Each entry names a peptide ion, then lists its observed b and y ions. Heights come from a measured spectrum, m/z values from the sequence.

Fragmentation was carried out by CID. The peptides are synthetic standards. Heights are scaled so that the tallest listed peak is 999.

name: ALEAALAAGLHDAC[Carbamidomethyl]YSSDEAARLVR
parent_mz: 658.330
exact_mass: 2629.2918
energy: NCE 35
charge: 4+
x: [314.171, 385.208, 456.245, 552.294, 569.329, 583.937, 633.826, 640.366, 664.318, 687.997, 711.404, 713.841, 725.692, 749.359, 773.050, 806.873, 807.883, 816.064]
height: [10, 10, 20, 20, 20, 20, 30, 90, 10, 140, 20, 10, 140, 70, 80, 30, 10, 999]
ion: ["b(3)", "b(4)", "b(5)", "y(10)++", "b(6)", "y(15)+++", "y(11)++", "b(7)", "y(18)+++", "y(19)+++", "b(8)", "y(12)++", "y(20)+++", "y(13)++", "y(22)+++", "y(14)++", "b(16)++", "y(23)+++"]

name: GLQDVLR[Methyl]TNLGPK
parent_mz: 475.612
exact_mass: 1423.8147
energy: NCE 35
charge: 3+
x: [171.113, 299.171, 398.737, 400.243, 414.198, 456.785, 506.283, 513.267, 563.833, 627.862, 629.362]
height: [50, 20, 20, 20, 10, 80, 30, 10, 200, 999, 30]
ion: ["b(2)", "b(3)", "b(7)++", "y(7)++", "b(4)", "y(8)++", "b(9)++", "b(5)", "y(10)++", "y(11)++", "y(6)"]

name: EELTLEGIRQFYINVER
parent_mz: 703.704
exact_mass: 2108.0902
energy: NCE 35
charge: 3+
x: [259.092, 304.162, 315.682, 372.177, 397.214, 403.230, 470.748, 473.224, 517.273, 521.282, 534.777, 585.312, 586.308, 612.828, 630.357, 658.846, 669.370, 697.881, 715.351, 740.378, 762.402, 772.372, 793.420, 796.920, 818.944, 853.941, 869.468, 885.456, 903.475, 926.010, 940.489, 967.997, 990.531, 1068.547, 1169.616, 1316.684]
height: [40, 40, 30, 80, 50, 70, 40, 40, 320, 60, 20, 70, 80, 719, 649, 120, 210, 390, 30, 130, 999, 30, 539, 60, 340, 30, 230, 50, 50, 500, 120, 50, 60, 60, 10, 10]
ion: ["b(2)", "y(2)", "y(5)++", "b(3)", "y(6)++", "y(3)", "y(7)++", "b(4)", "y(4)", "b(9)++", "y(8)++", "b(10)++", "b(5)", "y(9)++", "y(5)", "b(11)++", "y(10)++", "y(11)++", "b(6)", "b(12)++", "y(12)++", "b(7)", "y(6)", "b(13)++", "y(13)++", "b(14)++", "y(14)++", "b(8)", "b(15)++", "y(15)++", "y(7)", "b(16)++", "y(16)++", "y(8)", "b(10)", "b(11)"]

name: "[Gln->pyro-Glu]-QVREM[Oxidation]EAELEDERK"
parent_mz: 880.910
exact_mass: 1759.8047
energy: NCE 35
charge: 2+
x: [303.214, 367.209, 432.257, 496.251, 547.283, 643.287, 676.326, 772.329, 775.859, 789.410, 807.857, 825.394, 843.367, 972.409, 989.490, 1085.493, 1118.532, 1214.536, 1265.568, 1329.563, 1394.610, 1458.605]
height: [60, 20, 739, 40, 100, 20, 10, 100, 230, 140, 410, 20, 40, 140, 100, 30, 20, 120, 709, 999, 70, 70]
ion: ["y(2)", "b(3)", "y(3)", "b(4)", "y(4)", "b(5)", "y(5)", "b(6)", "y(12)++", "y(6)", "b(13)++", "y(13)++", "b(7)", "b(8)", "y(8)", "b(9)", "y(9)", "b(10)", "y(10)", "b(11)", "y(11)", "b(12)"]

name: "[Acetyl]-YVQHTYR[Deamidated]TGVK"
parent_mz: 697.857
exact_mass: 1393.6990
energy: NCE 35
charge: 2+
x: [246.181, 303.203, 305.150, 404.250, 413.227, 417.693, 433.208, 481.756, 496.235, 545.786, 546.759, 561.336, 570.267, 575.270, 595.320, 624.804, 671.315, 724.399, 825.446, 834.378, 962.505, 991.463, 1090.564, 1092.511, 1149.532, 1189.632, 1248.601]
height: [30, 140, 250, 999, 20, 10, 60, 380, 30, 150, 10, 170, 380, 40, 350, 70, 400, 320, 689, 180, 769, 90, 200, 80, 90, 10, 240]
ion: ["y(2)", "y(3)", "b(2)", "y(4)", "y(7)++", "b(6)++", "b(3)", "y(8)++", "b(7)++", "y(9)++", "b(8)++", "y(5)", "b(4)", "b(9)++", "y(10)++", "b(10)++", "b(5)", "y(6)", "y(7)", "b(6)", "y(8)", "b(7)", "y(9)", "b(8)", "b(9)", "y(10)", "b(10)"]

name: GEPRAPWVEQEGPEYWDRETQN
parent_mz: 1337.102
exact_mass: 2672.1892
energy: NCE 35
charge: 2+
x: [647.311, 1022.505, 1092.001, 1111.480, 1150.564, 1156.522, 1244.070, 1271.075, 1279.607, 1394.597, 1562.723, 1651.698]
height: [108, 72, 36, 60, 24, 24, 999, 72, 180, 108, 60, 24]
ion: ["y(5)", "b(9)", "b(18)++", "y(8)", "b(10)", "b(19)++", "y(20)++", "b(21)++", "b(11)", "y(11)", "b(14)", "y(13)"]

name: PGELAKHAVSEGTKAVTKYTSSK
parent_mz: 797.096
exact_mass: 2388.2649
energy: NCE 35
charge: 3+
x: [284.124, 321.177, 357.195, 397.208, 422.225, 452.256, 457.253, 468.245, 556.819, 560.293, 585.288, 588.804, 596.340, 607.343, 635.854, 639.328, 700.375, 703.375, 713.383, 733.399, 738.894, 743.891, 788.428, 804.436, 814.430, 828.944, 838.952, 897.473, 902.999, 903.505, 913.499, 961.521, 984.536, 990.537, 997.039, 1035.055, 1053.581, 1078.571, 1112.631, 1119.579, 1122.087, 1146.613, 1176.601, 1270.700, 1277.648]
height: [121, 30, 30, 91, 121, 91, 30, 182, 61, 91, 151, 61, 242, 61, 242, 182, 151, 333, 212, 605, 363, 212, 999, 61, 242, 303, 121, 999, 151, 242, 242, 484, 515, 61, 484, 182, 272, 182, 151, 151, 272, 61, 61, 61, 61]
ion: ["b(3)", "y(3)", "y(6)++", "b(4)", "y(4)", "b(9)++", "y(8)++", "b(5)", "y(10)++", "b(11)++", "y(5)", "b(12)++", "b(6)", "y(11)++", "y(12)++", "b(13)++", "y(13)++", "b(14)++", "y(6)", "b(7)", "b(15)++", "y(14)++", "b(16)++", "b(8)", "y(7)", "y(16)++", "b(17)++", "y(17)++", "b(18)++", "b(9)", "y(8)", "y(18)++", "y(9)", "b(10)", "y(19)++", "b(20)++", "y(20)++", "b(21)++", "y(10)", "b(11)", "b(22)++", "y(22)++", "b(12)", "y(12)", "b(13)"]

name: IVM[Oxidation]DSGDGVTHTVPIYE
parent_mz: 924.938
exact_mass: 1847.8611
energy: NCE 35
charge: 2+
x: [311.124, 360.195, 475.222, 521.261, 558.290, 562.254, 615.804, 619.276, 620.329, 664.811, 687.830, 713.338, 721.377, 734.303, 745.344, 769.880, 791.324, 818.862, 851.411, 858.436, 868.396, 890.392, 959.483, 991.440, 1058.552, 1115.573, 1128.499, 1229.547, 1230.600, 1287.622, 1328.615, 1374.654, 1489.681, 1538.752]
height: [100, 20, 20, 509, 10, 20, 50, 40, 20, 40, 80, 50, 30, 40, 40, 110, 20, 60, 380, 40, 20, 50, 50, 20, 30, 60, 20, 30, 70, 40, 999, 30, 40, 120]
ion: ["y(2)", "b(3)", "b(4)", "y(4)", "y(10)++", "b(5)", "y(11)++", "b(6)", "y(5)", "b(13)++", "y(13)++", "b(14)++", "y(6)", "b(7)", "y(14)++", "b(15)++", "b(8)", "y(15)++", "b(16)++", "y(7)", "y(16)++", "b(9)", "y(8)", "b(10)", "y(9)", "y(10)", "b(11)", "b(12)", "y(11)", "y(12)", "b(13)", "y(13)", "y(14)", "b(15)"]

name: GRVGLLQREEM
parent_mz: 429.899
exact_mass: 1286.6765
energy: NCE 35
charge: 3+
x: [150.058, 242.156, 279.101, 298.698, 313.198, 346.655, 362.727, 370.220, 403.197, 408.144, 440.777, 483.304, 505.299, 537.784, 564.245, 569.820, 596.388, 692.303]
height: [120, 50, 50, 260, 20, 120, 180, 30, 140, 160, 120, 130, 190, 20, 130, 999, 80, 220]
ion: ["y(1)", "b(5)++", "y(2)", "b(6)++", "b(3)", "y(5)++", "b(7)++", "b(4)", "y(6)++", "y(3)", "b(8)++", "b(5)", "b(9)++", "y(9)++", "y(4)", "b(10)++", "b(6)", "y(5)"]